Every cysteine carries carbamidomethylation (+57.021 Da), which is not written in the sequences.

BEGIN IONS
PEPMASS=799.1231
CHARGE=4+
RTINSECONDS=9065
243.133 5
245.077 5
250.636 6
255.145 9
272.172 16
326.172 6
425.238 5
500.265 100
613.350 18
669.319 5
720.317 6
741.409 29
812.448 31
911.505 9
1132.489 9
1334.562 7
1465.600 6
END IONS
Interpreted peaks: y2 +PR at 272.17, y4 +PM at 500.27, y4^2+ at 250.64, y5 +I at 613.35, y6 +Q at 741.41, y7 +A at 812.45, y8 +V at 911.51, b2 +EI at 243.13, y2-17 at 255.15, b3-18 at 326.17, b4-18 at 425.24, int(DE) at 245.08
Suggested sequence: EITVDEMPDYYHIVEDMAMVAQIPMPR
Match confidence: very likely
Alternatives: n/a
PTMs: none
Monoisotopic mass: 3192.4640 Da
Precursor mass error: -0.2 ppm
Organism: Streptococcus mutans
Order not shown by the fragments: E1-I2, T3-M19, P24-M25, P26-R27

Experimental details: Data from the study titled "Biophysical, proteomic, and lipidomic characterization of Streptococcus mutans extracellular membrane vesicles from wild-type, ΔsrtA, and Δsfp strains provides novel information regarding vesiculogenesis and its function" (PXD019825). The sample analysed here came from Streptococcus mutans serotype C. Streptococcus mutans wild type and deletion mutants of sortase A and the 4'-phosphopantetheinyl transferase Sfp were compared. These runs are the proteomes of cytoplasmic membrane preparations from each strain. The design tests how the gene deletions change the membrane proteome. Recorded for this sample: material: cytoplasmic membrane; medium: Terleckyj defined medium; genotype: srtA deletion. Protease used: trypsin. Data were collected on Q Exactive HF.